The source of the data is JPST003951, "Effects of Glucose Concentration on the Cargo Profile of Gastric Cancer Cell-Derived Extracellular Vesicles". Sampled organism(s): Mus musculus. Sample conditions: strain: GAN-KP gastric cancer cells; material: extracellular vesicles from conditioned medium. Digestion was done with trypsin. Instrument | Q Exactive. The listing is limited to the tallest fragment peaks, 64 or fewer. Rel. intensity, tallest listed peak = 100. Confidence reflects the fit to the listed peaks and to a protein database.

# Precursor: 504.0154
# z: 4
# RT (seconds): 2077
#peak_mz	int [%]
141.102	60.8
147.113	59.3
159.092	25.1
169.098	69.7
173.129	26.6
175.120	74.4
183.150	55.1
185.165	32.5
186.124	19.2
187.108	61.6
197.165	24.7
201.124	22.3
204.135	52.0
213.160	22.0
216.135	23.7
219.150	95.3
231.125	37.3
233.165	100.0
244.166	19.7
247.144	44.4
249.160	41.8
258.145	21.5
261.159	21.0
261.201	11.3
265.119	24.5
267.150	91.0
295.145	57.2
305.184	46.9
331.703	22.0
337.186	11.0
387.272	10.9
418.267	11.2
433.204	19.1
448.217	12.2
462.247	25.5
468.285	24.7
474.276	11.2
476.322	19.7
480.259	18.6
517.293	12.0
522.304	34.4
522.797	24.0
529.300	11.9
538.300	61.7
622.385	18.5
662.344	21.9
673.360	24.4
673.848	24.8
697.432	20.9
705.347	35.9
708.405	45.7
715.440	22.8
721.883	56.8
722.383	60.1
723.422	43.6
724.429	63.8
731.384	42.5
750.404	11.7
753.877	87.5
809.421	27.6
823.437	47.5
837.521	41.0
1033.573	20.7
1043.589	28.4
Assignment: VFFLPSKDGDKDVM[Oxidation]ITGK
ID confidence: 90%
Calculated mass: 2012.0289 Da; Bonds covered: 7 of 17; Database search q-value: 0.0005; Neutral mass: 2012.032 Da; Residues whose order the peaks leave open: V1-F2, F3-L4, S6-M14
Matched peaks: {"147.113": "y1", "186.124": "y2-H2O", "187.108": "y2-NH3", "201.124": "y4-NH3++", "204.135": "y2", "219.150": "a2", "247.144": "b2", "305.184": "y3", "418.267": "y4", "705.347": "y13++", "721.883": "y14-CH4SO++", "722.383": "y14-CH4SO++ M+1", "753.877": "y14++"}